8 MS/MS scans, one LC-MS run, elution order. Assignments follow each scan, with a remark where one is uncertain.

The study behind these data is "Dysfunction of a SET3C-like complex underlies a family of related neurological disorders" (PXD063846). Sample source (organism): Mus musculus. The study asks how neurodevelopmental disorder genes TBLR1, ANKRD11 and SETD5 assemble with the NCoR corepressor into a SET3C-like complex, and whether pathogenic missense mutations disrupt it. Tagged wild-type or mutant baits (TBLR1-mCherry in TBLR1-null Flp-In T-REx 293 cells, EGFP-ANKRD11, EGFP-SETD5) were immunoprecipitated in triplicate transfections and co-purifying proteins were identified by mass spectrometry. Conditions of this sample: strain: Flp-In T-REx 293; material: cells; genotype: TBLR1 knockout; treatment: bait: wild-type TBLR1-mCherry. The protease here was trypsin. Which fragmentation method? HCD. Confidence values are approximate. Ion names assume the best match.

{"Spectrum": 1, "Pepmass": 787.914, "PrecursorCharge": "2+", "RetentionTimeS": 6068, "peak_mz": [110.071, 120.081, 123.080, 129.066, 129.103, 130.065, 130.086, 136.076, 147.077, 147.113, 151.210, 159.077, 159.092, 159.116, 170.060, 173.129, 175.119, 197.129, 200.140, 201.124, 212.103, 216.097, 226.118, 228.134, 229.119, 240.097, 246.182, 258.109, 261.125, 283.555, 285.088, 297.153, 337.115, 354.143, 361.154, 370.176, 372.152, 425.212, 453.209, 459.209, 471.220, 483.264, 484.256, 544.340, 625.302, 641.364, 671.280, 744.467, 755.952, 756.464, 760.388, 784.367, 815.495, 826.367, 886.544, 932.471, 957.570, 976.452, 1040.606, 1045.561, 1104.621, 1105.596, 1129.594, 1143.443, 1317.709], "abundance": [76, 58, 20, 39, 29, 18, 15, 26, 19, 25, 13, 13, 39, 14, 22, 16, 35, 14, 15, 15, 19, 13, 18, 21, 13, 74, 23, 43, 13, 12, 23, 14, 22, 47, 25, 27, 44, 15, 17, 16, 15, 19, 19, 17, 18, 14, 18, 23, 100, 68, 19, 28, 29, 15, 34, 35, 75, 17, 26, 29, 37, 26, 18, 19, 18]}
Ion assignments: 147.113 (y1 +K); 246.182 (y2 +V); 544.340 (y5 +ANI); 744.467 (y7 +SI); 815.495 (y8 +A); 886.544 (y9 +A); 957.570 (y10 +A); 1104.621 (y11 +M[Oxidation]); 1317.709 (y13 +NV); 258.109 (b2 +[Acetyl]-SQ); 372.152 (b3 +N); 471.220 (b4 +V); 129.103 (y1-H2O); 130.086 (y1-NH3); 1040.606 (y11-CH4SO); 240.097 (b2-H2O); 354.143 (b3-H2O); 453.209 (b4-H2O); 671.280 (b6-H2O); 361.154 (NVM[Oxidation] internal)
Best match: [Acetyl]-SQNVM[Oxidation]AAASIANIVK
Assignment confidence: 85%
Calculated monoisotopic mass: 1573.8134 Da; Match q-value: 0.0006; Protein: T-complex protein 1 subunit alpha (Tcp1, P11983)

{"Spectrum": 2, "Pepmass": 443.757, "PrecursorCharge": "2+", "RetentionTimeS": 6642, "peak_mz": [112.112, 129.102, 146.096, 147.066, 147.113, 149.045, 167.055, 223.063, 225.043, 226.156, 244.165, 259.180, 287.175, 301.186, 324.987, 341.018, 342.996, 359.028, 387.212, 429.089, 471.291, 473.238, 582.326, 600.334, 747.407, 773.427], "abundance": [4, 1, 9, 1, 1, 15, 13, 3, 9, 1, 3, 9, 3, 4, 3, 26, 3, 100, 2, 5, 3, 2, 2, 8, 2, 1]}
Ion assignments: 147.113 (y1 +K); 244.165 (y2 +P); 301.186 (y3 +G); 471.291 (y5 +GL); 600.334 (y6 +E); 747.407 (y7 +F); 287.175 (b2 +[Delta:H(2)C(2)]-IF); 473.238 (b4 +EG); 129.102 (y1-H2O); 226.156 (y2-H2O); 582.326 (y6-H2O); 112.112 (a1); 259.180 (a2)
Best match: [Delta:H(2)C(2)]-IFEGLGPK
Assignment confidence: 70%

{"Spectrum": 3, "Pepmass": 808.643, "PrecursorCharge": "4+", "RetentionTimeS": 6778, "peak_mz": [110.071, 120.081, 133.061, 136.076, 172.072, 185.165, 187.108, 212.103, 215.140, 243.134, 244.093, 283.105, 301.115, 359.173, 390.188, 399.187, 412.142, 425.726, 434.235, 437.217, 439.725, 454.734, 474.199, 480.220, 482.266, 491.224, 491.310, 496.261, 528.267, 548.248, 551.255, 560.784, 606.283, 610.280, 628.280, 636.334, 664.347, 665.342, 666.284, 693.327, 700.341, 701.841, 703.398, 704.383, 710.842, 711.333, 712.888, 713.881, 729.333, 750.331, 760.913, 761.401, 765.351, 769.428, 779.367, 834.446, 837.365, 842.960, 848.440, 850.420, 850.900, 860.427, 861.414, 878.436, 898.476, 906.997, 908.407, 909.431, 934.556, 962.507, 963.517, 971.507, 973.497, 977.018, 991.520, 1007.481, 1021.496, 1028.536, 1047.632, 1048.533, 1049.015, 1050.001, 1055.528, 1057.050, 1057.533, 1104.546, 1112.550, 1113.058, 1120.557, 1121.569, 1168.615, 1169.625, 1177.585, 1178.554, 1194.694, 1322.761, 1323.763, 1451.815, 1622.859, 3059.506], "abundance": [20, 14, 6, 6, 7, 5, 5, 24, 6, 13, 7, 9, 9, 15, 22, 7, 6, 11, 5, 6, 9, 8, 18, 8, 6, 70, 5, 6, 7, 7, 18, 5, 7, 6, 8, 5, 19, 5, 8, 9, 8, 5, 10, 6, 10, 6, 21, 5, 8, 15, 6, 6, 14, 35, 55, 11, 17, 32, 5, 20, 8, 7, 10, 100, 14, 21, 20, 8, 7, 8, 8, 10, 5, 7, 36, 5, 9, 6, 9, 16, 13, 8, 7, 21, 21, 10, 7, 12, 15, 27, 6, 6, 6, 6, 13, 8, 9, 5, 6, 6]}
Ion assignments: 434.235 (y4); 606.283 (y6 +GD); 693.327 (y7 +S); 750.331 (y8 +G); 837.365 (y9 +S); 908.407 (y10 +A); 1021.496 (y11 +L); 454.734 (b8++); 1055.528 (b9 +F); 528.267 (b9++); 1168.615 (b10 +I); 700.341 (b12++ +C[Carbamidomethyl]A); 850.420 (b14++ +WN); 110.071 (immonium H); 120.081 (immonium F); 1169.625 (b10 isotope)
Best match: LRGHESEVFIC[Carbamidomethyl]AWNPVSDLLASGSGDSTAR
Assignment confidence: 90%
Calculated monoisotopic mass: 3230.5415 Da; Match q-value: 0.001; Peptide ends: one end was not made by the enzyme

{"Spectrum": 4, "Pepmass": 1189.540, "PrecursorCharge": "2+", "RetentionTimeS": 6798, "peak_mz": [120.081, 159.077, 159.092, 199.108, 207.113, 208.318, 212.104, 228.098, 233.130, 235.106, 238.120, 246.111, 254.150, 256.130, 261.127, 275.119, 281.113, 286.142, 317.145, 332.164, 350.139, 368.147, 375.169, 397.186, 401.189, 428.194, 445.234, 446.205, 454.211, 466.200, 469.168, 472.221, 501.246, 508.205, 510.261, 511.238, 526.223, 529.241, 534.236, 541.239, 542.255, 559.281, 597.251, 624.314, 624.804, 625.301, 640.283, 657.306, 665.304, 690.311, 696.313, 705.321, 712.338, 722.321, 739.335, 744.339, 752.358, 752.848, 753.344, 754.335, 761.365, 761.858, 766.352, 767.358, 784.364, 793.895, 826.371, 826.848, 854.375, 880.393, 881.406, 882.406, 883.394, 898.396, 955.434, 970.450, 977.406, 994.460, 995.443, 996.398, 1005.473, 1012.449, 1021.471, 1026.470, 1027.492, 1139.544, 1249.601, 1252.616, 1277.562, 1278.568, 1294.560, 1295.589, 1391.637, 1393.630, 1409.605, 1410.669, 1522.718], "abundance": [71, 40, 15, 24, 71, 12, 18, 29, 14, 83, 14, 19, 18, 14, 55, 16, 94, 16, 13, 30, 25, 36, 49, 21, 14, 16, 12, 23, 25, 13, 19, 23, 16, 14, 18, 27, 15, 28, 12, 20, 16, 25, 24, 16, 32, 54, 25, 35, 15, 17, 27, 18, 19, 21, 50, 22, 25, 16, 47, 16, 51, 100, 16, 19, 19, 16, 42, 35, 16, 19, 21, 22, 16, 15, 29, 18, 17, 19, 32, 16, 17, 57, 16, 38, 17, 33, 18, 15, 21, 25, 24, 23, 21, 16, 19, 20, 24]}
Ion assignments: 281.113 (y2 +FD); 368.147 (y3 +S); 526.223 (y5 +SA); 597.251 (y6 +A); 970.450 (y9 +LM[Oxidation]L); 472.221 (b4); 529.241 (b5 +G); 784.364 (b8 +PGT); 898.396 (b9 +N); 1012.449 (b10 +N); 1294.560 (b13 +PNA); 350.139 (y3-H2O); 508.205 (y5-H2O); 454.211 (b4-H2O); 511.238 (b5-H2O); 665.304 (b7-H2O); 766.352 (b8-H2O); 880.393 (b9-H2O); 1277.562 (b13-NH3); 501.246 (a5); 212.104 (GPG internal); 228.098 (SAS-H2O internal); 238.120 (PTG-H2O internal); 246.111 (SAS internal); 256.130 (PTG internal); 286.142 (SPT internal); 317.145 (ASAS internal); 332.164 (M[Oxidation]LA internal); 375.169 (NLM[Oxidation] internal); 397.186 (NPNA internal); 446.205 (ANLM[Oxidation] internal); 657.306 (PNANLM[Oxidation] internal); 120.081 (immonium F); 159.092 (immonium W); 1278.568 (b13-NH3 isotope)
Best match: WSPTGPGTNNPNANLM[Oxidation]LASASFD
Assignment confidence: 99%
Calculated monoisotopic mass: 2377.0645 Da; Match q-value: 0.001; Protein: F-box-like/WD repeat-containing protein TBL1XR1 (Tbl1xr1, Q8BHJ5); Peptide ends: one end was not made by the enzyme

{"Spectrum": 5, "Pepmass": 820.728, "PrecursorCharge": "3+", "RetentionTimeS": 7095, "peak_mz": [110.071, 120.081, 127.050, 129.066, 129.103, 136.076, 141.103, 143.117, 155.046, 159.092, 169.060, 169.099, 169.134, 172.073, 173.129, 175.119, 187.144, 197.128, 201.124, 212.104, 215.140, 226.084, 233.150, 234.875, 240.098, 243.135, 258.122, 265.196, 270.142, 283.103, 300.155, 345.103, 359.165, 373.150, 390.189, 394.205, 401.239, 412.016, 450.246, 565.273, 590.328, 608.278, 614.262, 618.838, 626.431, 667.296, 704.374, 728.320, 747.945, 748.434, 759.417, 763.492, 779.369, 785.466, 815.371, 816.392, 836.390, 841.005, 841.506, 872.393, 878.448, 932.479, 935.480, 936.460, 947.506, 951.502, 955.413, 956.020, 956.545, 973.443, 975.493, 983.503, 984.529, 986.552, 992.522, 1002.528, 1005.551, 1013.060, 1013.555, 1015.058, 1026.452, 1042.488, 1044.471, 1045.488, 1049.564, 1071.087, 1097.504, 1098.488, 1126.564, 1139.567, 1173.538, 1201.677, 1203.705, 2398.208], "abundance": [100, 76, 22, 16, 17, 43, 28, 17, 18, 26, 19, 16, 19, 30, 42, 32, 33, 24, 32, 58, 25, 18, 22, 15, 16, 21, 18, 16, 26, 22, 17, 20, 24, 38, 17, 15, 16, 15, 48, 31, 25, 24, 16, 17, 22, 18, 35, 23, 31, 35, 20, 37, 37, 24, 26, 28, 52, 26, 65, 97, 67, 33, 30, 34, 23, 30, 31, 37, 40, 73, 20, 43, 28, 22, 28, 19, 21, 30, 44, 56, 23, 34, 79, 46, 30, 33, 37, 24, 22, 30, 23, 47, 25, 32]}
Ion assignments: 175.119 (y1 +R); 450.246 (y4 +GFA); 565.273 (y5 +D); 815.371 (y7 +SY); 872.393 (y8 +G); 973.443 (y9 +T); 1044.471 (y10 +A); 201.124 (b2 +VT); 401.239 (b4 +SL); 816.392 (b7 +DWN); 1026.452 (y10-H2O); 270.142 (b3-H2O); 173.129 (a2); 120.081 (immonium F); 136.076 (immonium Y); 159.092 (immonium W)
Best match: VTSLDWNSEGTLLATGSYDGFAR
Assignment confidence: 99%
Calculated monoisotopic mass: 2459.1605 Da; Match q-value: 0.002; Protein: F-box-like/WD repeat-containing protein TBL1XR1 (Tbl1xr1, Q8BHJ5); Peptide ends: one end was not made by the enzyme

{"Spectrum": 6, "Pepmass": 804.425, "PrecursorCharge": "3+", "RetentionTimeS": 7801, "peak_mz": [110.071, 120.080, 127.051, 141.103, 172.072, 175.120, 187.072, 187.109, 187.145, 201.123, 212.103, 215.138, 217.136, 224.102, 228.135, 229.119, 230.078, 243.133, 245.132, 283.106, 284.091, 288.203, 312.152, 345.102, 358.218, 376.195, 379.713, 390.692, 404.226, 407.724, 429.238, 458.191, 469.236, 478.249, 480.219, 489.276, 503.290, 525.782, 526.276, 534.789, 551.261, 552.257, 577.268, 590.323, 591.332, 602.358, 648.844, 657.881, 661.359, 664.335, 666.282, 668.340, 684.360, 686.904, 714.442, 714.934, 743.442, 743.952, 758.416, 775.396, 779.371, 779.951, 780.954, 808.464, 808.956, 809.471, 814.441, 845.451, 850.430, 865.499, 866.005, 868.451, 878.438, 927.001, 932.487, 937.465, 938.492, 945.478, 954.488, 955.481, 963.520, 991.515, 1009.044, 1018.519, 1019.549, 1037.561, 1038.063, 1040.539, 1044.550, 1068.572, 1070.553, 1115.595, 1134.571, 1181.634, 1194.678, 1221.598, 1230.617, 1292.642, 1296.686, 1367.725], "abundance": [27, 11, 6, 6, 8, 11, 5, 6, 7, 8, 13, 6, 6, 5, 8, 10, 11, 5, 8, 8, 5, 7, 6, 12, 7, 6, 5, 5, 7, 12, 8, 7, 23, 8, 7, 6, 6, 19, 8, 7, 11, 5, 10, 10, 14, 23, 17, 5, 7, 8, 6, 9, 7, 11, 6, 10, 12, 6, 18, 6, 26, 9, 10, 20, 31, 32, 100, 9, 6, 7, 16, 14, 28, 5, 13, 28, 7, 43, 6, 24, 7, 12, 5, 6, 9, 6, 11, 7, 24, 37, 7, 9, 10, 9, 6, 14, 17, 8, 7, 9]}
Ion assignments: 175.120 (y1 +R); 404.226 (y3 +QT); 503.290 (y4 +V); 602.358 (y5 +V); 814.441 (y7 +PD); 407.724 (y7++); 945.478 (y8 +M); 1044.550 (y9 +V); 1115.595 (y10 +A); 1230.617 (y11 +D); 668.340 (b6); 868.451 (b8 +SL); 955.481 (b9 +S); 478.249 (b9++); 1068.572 (b10 +L); 534.789 (b10++); 1181.634 (b11 +I); 591.332 (b11++); 1296.686 (b12 +D); 648.844 (b12++); 1367.725 (b13 +A); 684.360 (b13++); 850.430 (b8-H2O); 937.465 (b9-H2O); 469.236 (b9-H2O++); 525.782 (b10-H2O++); 526.276 (b10-NH3++); 187.072 (DA internal); 201.123 (SL internal); 215.138 (IE-CO internal); 228.135 (VQ internal); 229.119 (ID internal); 243.133 (IE internal); 429.238 (SLID internal)
Best match: DGRPIESLSLIDAVMPDVVQTR
Assignment confidence: 99%
Calculated monoisotopic mass: 2410.2526 Da; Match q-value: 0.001; Peptide ends: one end was not made by the enzyme

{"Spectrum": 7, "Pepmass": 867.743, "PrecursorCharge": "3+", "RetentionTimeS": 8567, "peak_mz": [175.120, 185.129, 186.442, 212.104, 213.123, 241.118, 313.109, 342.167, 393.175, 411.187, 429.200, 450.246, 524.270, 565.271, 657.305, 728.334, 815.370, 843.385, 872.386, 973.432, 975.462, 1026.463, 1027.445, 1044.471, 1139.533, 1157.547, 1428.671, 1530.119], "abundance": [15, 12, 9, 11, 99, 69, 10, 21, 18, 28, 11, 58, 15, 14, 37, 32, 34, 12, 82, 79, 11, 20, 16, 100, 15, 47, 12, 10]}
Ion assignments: 175.120 (y1 +R); 450.246 (y4 +GFA); 565.271 (y5 +D); 728.334 (y6 +Y); 815.370 (y7 +S); 872.386 (y8 +G); 973.432 (y9 +T); 1157.547 (y11 +LA); 241.118 (b2 +[Delta:H(2)C(2)]-DV); 342.167 (b3 +T); 429.200 (b4 +S); 657.305 (b6 +LD); 843.385 (b7 +W); 1044.471 (b9 +NS); 1139.533 (y11-H2O); 411.187 (b4-H2O); 524.270 (b5-H2O); 1026.463 (b9-H2O); 1027.445 (b9-NH3); 213.123 (a2); 185.129 (LA internal)
Best match: [Delta:H(2)C(2)]-DVTSLDWNSEGTLLATGSYDGFAR
Assignment confidence: 90%
Calculated monoisotopic mass: 2600.2031 Da; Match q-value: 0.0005; Protein: F-box-like/WD repeat-containing protein TBL1XR1 (Tbl1xr1, Q8BHJ5)

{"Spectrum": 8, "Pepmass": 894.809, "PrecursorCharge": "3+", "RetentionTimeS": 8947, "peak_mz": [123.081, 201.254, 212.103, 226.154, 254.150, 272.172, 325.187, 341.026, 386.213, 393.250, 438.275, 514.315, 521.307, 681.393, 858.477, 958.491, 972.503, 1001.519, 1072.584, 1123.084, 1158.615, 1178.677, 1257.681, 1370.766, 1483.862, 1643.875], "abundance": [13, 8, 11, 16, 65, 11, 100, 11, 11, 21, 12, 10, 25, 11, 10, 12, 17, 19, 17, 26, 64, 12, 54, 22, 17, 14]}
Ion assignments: 272.172 (y2 +PR); 386.213 (y3 +N); 514.315 (y4 +K); 972.503 (y8); 1158.615 (y10 +SV); 1257.681 (y11 +V); 1370.766 (y12 +I); 1483.862 (y13 +L); 1643.875 (y14 +C[Carbamidomethyl]); 1001.519 (y18++); 1123.084 (y21++ +TAA); 254.150 (b2 +[Delta:H(2)C(2)]-IN); 325.187 (b3 +A); 438.275 (b4 +L); 681.393 (b7 +TAA); 521.307 (b5-H2O); 226.154 (a2); 212.103 (NP internal)
Best match: [Delta:H(2)C(2)]-INALTAASEAAC[Carbamidomethyl]LIVSVDETIKNPR
Assignment confidence: 90%
Calculated monoisotopic mass: 2681.4058 Da; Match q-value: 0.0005; Protein: T-complex protein 1 subunit eta (Cct7, P80313)